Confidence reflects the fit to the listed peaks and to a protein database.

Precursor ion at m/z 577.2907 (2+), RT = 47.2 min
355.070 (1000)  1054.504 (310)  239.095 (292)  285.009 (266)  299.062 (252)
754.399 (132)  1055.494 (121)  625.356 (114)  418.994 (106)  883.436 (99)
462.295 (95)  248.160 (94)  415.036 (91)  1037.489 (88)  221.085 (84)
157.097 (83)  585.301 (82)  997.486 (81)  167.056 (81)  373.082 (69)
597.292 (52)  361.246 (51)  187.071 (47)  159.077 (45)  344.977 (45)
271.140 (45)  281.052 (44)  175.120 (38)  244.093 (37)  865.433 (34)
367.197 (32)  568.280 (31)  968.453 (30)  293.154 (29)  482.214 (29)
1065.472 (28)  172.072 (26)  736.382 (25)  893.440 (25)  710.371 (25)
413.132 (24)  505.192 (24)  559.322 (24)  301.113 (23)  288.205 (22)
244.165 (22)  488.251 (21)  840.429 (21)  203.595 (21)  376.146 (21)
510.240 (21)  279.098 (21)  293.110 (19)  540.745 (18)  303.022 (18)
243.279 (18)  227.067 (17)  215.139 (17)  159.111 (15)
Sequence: VGNEEYTLTK 0.99
Molecular formula: C50H80N12O19; Monoisotopic mass: 1152.5663 Da; Mass error: +0.5 ppm; Share of listed intensity explained: 28%; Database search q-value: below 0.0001; From protein: Uncharacterized protein aq_1436 (aq_1436, O67427); Position in protein: 261-270; Taxon: Aquifex aeolicus; Neutral mass: 1152.567 Da; Residues the ladder does not order: T9-K10
Peak labels:
y2	248.16
y3	361.25
y4	462.30
y5	625.36
y6	754.40
y7	883.44
y8	997.49
y9	1054.50
b2	157.10
b3	271.14
y6-H2O	736.38
y7-H2O	865.43
y9-NH3	1037.49
parent-H2O++	568.28
int GNE	301.11

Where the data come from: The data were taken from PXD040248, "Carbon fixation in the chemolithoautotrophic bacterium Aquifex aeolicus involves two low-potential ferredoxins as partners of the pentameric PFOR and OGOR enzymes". Biological source: Aquifex aeolicus. Sample conditions: strain: VF5; material: cells; medium: SME mineral medium with thiosulfate under H2/CO2; time: late exponential phase; extract: total protein extract (5% SDS), S-Trap digestion. Proteins were digested with trypsin. For these measurements the instrument was Q Exactive and fragmentation was done by HCD.